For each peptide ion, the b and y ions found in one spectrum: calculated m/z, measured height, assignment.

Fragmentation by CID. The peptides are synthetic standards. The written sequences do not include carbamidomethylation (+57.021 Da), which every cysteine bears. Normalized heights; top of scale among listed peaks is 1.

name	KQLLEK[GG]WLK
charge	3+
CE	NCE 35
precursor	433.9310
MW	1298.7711
130.602:0.01 "y2^2"
147.113:0.40 "y1"
242.168:0.10 "b4^2"
257.161:0.04 "b2"
260.197:0.41 "y2"
306.689:0.07 "b5^2"
344.711:0.48 "y4^2"
370.245:0.34 "b3"
409.232:1.00 "y5^2"
427.758:0.34 "b6^2"
446.276:0.59 "y3"
465.774:0.22 "y6^2"
483.329:0.52 "b4"
520.798:0.30 "b7^2"
522.316:0.12 "y7^2"
577.340:0.73 "b8^2"
586.345:0.14 "y8^2"
612.372:0.57 "b5"
688.414:0.37 "y4"
817.457:0.09 "y5"
854.509:0.03 "b6"

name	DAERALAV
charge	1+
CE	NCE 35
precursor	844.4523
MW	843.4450
472.215:0.08 "b4"
529.346:0.17 "y5"
543.252:0.03 "b5"
656.336:0.05 "b6"
658.388:0.03 "y6"
727.373:0.15 "b7"
729.425:1.00 "y7"

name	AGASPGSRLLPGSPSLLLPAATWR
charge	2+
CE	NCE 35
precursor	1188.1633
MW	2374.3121
361.198:0.02 "y2"
462.246:0.01 "y3"
533.283:0.02 "y4"
604.320:0.03 "y5"
624.838:0.03 "b14^2"
656.375:0.02 "y12^2"
668.354:0.02 "b15^2"
684.342:0.20 "b8"
684.885:0.05 "y13^2"
701.373:0.22 "y6"
724.896:0.02 "b16^2"
733.412:0.01 "y14^2"
781.438:0.03 "b17^2"
797.426:0.10 "b9"
814.457:0.09 "y7"
837.981:0.03 "b18^2"
886.507:0.02 "b19^2"
910.510:0.27 "b10"
924.546:0.05 "y17^2"
927.541:0.06 "y8"
968.062:0.03 "y18^2"
996.573:0.02 "y19^2"
1007.563:0.02 "b11"
1040.625:0.04 "y9"
1045.099:0.31 "y20^2"
1064.585:0.05 "b12"
1088.615:0.10 "y21^2"
1124.134:0.10 "y22^2"
1127.657:0.04 "y10"
1151.617:0.15 "b13"
1152.645:0.07 "y23^2"
1224.710:0.25 "y11"
1248.670:0.01 "b14"
1311.742:0.08 "y12"
1335.702:0.02 "b15"
1368.763:0.08 "y13"
1448.786:0.13 "b16"
1465.816:1.00 "y14"
1561.870:0.14 "b17"
1578.900:0.18 "y15"
1674.954:0.37 "b18"
1691.984:0.17 "y16"
1843.044:0.03 "b20"
1914.081:0.02 "b21"

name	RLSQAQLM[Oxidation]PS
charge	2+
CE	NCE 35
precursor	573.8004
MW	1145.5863
203.103:0.43 "y2"
350.138:0.09 "y3"
399.235:0.03 "b7^2"
463.222:0.06 "y4"
472.753:0.22 "b8^2"
485.283:0.02 "b4"
521.279:0.04 "b9^2"
556.320:0.20 "b5"
591.281:0.01 "y5"
662.318:0.01 "y6"
684.379:0.04 "b6"
797.463:0.10 "b7"
944.498:1.00 "b8"

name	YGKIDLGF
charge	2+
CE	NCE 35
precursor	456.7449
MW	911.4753
166.086:0.63 "y1"
221.092:0.09 "b2"
223.108:0.46 "y2"
336.192:0.12 "y3"
345.695:0.01 "b6^2"
349.187:0.08 "b3"
374.205:0.17 "b7^2"
462.271:0.05 "b4"
564.303:0.08 "y5"
577.298:0.14 "b5"
690.382:0.60 "b6"
692.398:0.25 "y6"
747.404:1.00 "b7"
749.419:0.31 "y7"

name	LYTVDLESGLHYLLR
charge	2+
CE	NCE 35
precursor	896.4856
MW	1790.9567
277.155:0.02 "b2"
288.203:0.05 "y2"
378.202:0.11 "b3"
401.287:0.17 "y3"
477.271:0.01 "b4"
479.777:0.06 "y8^2"
544.298:0.02 "y9^2"
564.350:0.43 "y4"
592.298:0.09 "b5"
600.840:0.12 "y10^2"
658.354:0.15 "y11^2"
696.346:0.02 "b12^2"
701.409:0.68 "y5"
705.382:0.04 "b6"
707.888:0.24 "y12^2"
758.412:0.85 "y13^2"
814.493:0.16 "y6"
834.424:0.08 "b7"
839.944:0.14 "y14^2"
871.515:0.57 "y7"
921.456:0.02 "b8"
958.547:1.00 "y8"
978.478:0.08 "b9"
1087.589:0.92 "y9"
1091.562:0.05 "b10"
1200.674:0.56 "y10"
1228.621:0.32 "b11"
1315.700:0.64 "y11"
1391.684:0.21 "b12"
1414.769:0.12 "y12"
1504.768:0.13 "b13"
1515.817:0.12 "y13"
1617.852:0.17 "b14"

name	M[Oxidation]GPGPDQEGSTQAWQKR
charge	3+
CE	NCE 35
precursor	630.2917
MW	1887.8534
205.064:0.03 "b2"
359.138:0.05 "b4"
531.278:0.08 "y9^2"
571.218:0.03 "b6"
595.799:0.03 "y10^2"
617.352:0.03 "y4"
659.829:0.13 "y11^2"
688.389:0.03 "y5"
717.342:0.03 "y12^2"
765.868:0.62 "y13^2"
794.379:0.30 "y14^2"
816.448:0.02 "y6"
842.906:1.00 "y15^2"
871.416:0.27 "y16^2"

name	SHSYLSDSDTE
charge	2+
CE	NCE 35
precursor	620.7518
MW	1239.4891
249.108:0.19 "y2"
364.135:0.05 "y3"
439.188:0.01 "b8^2"
451.167:0.07 "y4"
475.194:0.04 "b4"
496.701:0.18 "b9^2"
547.225:1.00 "b10^2"
566.194:0.09 "y5"
577.236:0.04 "y10^2"
588.278:0.24 "b5"
653.226:0.14 "y6"
675.310:0.12 "b6"
766.310:0.03 "y7"
790.337:0.23 "b7"
877.369:0.12 "b8"
992.396:0.54 "b9"
1093.443:0.40 "b10"